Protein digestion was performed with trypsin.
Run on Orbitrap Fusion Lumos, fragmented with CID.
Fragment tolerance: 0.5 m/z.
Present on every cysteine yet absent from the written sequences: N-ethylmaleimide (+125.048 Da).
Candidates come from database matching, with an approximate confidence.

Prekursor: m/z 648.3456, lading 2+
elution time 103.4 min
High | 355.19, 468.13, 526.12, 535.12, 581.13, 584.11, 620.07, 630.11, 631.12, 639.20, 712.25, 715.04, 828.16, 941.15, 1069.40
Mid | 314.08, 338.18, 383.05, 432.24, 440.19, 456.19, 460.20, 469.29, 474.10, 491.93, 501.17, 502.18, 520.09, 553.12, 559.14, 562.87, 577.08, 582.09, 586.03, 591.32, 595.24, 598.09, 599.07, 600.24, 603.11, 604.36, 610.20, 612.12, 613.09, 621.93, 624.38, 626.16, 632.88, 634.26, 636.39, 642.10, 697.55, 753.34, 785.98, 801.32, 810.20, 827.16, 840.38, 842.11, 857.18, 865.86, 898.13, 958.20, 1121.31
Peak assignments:
y4: 584.11
y5 +M: 715.04
y6 +I: 828.16
y7 +L: 941.15
y8 +Q: 1069.40
y8^2+: 535.12
b3 +ILQ: 355.19
b4 +L: 468.13
b5 +I: 581.13
b6 +M: 712.25
b7 +D: 827.16
b8 +M: 958.20
b9 +Y: 1121.31
y8-H2O^2+: 526.12
a4: 440.19
y2 or b3-NH3: 338.18
b7-NH3 or y6-H2O: 810.20
parent-H2O^2+: 639.20
b4 M+1: 469.29
b5 M+1: 582.09
Putative peptide: ILQLIMDMYR (99%)
Modified residues: none
Formula: C58H98N14O15S2
Calculated monoisotopic mass: 1294.6778 Da
Residues whose order the peaks leave open: none